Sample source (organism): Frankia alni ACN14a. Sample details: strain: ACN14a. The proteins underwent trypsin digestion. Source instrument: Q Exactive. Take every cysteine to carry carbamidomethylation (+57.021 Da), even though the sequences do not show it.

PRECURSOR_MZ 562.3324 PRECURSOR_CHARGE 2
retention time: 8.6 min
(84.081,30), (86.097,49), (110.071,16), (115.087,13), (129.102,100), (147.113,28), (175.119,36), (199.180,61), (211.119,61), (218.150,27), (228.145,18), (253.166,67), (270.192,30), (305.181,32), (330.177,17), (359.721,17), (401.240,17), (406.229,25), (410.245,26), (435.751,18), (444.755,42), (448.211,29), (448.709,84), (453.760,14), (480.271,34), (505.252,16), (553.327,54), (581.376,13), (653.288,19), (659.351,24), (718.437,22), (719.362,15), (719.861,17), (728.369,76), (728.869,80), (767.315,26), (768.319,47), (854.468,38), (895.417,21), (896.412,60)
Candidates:
- LRPITHTSAK (confidence 99%)
Calculated mass: 1122.6509 Da; Precursor mass error: -0.6 ppm; Bonds covered: 6 of 9; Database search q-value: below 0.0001; Residues whose order the peaks leave open: L1-R2, P3-T5
Peak annotations:
- 84.081: imm K-NH3
- 86.097: imm L/I
- 110.071: imm H
- 129.102: y1-H2O
- 147.113: y1
- 218.150: y2
- 253.166: b2-NH3
- 270.192: b2
- 305.181: y3
- 359.721: b6++
- 401.240: b7-H2O++
- 406.229: y4
- 410.245: b7++
- 444.755: b8-H2O++
- 453.760: b8++
- 480.271: b9-H2O++
- 553.327: parent-H2O++
- 581.376: b5
- 718.437: b6
- 854.468: y8